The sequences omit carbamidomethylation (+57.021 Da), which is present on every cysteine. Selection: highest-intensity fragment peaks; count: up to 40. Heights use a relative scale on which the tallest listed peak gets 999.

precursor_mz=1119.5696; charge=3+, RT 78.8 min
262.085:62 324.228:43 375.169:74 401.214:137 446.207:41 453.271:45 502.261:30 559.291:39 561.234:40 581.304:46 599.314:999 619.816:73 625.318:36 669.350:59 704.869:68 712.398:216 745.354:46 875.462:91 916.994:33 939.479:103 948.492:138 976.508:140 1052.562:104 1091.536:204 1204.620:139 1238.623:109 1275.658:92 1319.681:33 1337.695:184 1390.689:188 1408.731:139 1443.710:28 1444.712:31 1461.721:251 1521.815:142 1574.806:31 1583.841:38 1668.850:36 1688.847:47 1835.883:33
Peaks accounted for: 401.214 = y3, 502.261 = y4, 599.314 = y5, 712.398 = y6, 875.462 = y7, 976.508 = y8, 1091.536 = y9, 1204.620 = y10, 1275.658 = y11, 1390.689 = y12, 1461.721 = y13, 1574.806 = y14, 1688.847 = y15, 1835.883 = y16, 324.228 = b3, 453.271 = b4, 625.318 = b6, 939.479 = b9, 1052.562 = b10, 1238.623 = b12, 619.816 = b12^2+, 1337.695 = b13, 669.350 = b13^2+, 1408.731 = b14, 704.869 = b14^2+, 1521.815 = b15, 1668.850 = b16, 948.492 = b18^2+, 581.304 = y5-H2O, 1443.710 = y13-H2O, 1319.681 = b13-H2O, 262.085 = int M(+15.99)N, 375.169 = int IM(+15.99)N, 446.207 = int AIM(+15.99)N, 1444.712 = y13-H2O isotope
Proposed peptide: (+26.02)-LALEGDKGELGEVAIM(+15.99)NLADALDTYIPTPER
Chance of being right: 0.70
Runners-up: something else (prob. 0.30)

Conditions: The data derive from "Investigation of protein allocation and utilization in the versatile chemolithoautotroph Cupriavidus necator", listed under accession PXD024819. Origin (species): Cupriavidus necator H16. Sample details: strain: H16 (DSM 428); genome: GCA_000009285.2; material: whole cells; setting: chemostat steady state; medium: minimal medium, ammonium limitation (fructose carbon source); dilution rate: 0.25 per hour. Cleaved with trypsin. Run on Q Exactive HF, fragmented with HCD.